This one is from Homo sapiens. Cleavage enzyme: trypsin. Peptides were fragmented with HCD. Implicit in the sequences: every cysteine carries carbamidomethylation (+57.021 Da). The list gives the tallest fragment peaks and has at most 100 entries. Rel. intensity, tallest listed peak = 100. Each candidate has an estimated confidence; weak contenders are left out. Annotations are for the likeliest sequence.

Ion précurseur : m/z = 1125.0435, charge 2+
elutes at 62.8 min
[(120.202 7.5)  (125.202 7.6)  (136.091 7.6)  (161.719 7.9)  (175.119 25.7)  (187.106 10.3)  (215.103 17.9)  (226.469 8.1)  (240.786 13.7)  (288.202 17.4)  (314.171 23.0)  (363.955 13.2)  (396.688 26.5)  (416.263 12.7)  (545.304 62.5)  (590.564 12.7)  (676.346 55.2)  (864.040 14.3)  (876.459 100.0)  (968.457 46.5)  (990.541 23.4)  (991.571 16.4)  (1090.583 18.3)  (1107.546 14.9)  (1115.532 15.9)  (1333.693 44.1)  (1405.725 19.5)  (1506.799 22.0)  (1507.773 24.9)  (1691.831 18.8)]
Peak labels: y1+ +R at 175.119, y2+ +L at 288.202, y3+ +Q at 416.263, y4+ +E at 545.304, y5+ +M at 676.346, y7+ +SL at 876.459, y9+ +TL at 1090.583, y11+ +DQ at 1333.693, y15+ at 1691.831, b2+ +DV at 215.103, b3+ +V at 314.171, a2+ at 187.106, prec-H2O++ at 1115.532
Sequence: DVVENGETADQTLSLMEQLR with an M+1 precursor [probable, 90%]
Modified residues: none
Elemental formula: C92H154N26O37S
Backbone bonds with an ion: 11 of 19
Protein: Glutamine--tRNA ligase (QARS1, P47897)
Position in protein: 206-225
Organism: Homo sapiens
Order taken from the database: D1-V2, E4-N5, G6-A9, D10-Q11, T12-L13, S14-L15